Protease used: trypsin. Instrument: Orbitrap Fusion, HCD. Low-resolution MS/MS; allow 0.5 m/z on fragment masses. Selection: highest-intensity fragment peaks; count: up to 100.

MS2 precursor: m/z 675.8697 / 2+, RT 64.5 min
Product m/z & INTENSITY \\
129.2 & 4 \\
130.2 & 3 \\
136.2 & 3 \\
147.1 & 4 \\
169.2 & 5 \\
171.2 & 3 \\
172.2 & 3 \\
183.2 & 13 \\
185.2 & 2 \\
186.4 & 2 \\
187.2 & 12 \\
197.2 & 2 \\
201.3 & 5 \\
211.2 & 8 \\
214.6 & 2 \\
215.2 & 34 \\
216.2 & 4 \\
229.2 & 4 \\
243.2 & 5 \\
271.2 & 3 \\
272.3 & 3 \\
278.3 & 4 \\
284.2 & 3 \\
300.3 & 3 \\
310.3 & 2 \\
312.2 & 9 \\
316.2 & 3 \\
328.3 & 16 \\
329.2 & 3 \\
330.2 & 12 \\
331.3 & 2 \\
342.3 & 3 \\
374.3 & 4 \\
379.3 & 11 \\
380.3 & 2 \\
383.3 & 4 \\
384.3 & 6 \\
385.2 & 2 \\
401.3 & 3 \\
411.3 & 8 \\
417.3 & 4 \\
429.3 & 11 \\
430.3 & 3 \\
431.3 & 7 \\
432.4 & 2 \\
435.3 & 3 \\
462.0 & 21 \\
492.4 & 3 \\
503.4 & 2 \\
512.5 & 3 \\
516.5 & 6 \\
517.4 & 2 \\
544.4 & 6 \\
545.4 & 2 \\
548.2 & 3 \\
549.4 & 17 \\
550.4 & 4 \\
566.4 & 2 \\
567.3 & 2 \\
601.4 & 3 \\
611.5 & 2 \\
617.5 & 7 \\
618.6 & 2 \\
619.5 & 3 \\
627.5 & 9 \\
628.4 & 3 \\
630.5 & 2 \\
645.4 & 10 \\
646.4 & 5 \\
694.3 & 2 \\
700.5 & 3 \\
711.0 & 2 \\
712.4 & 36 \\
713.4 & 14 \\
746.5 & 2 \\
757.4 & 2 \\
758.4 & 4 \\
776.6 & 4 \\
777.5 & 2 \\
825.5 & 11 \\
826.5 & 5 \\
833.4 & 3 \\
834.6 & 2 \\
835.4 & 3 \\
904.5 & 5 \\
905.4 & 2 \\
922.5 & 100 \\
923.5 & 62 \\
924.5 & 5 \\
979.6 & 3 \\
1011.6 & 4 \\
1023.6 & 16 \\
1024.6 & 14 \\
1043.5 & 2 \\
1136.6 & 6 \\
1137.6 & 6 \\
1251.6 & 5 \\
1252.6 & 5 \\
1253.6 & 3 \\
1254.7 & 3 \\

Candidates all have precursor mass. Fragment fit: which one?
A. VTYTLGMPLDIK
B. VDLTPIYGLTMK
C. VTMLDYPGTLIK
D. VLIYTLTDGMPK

Candidate B.

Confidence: 0.99
Peak labels:
- 129.2: y1-H2O
- 136.2: Y immonium
- 147.1: y1
- 187.2: a2
- 215.2: b2
- 278.3: y2
- 300.3: a3
- 310.3: b3-H2O
- 328.3: b3
- 379.3: y3
- 380.3: y3 isotope
- 401.3: a4
- 411.3: b4-H2O
- 429.3: b4
- 430.3: b4 isotope
- 462.0: y8²⁺
- 492.4: y4
- 549.4: y5
- 550.4: y5 isotope
- 611.5: a6
- 694.3: y6-H2O
- 712.4: y6
- 713.4: y6 isotope
- 825.5: y7
- 826.5: y7 isotope
- 904.5: y8-H2O
- 922.5: y8
- 923.5: y8 isotope
- 1023.6: y9
- 1024.6: y9 isotope
- 1136.6: y10
- 1251.6: y11
- 1252.6: y11 isotope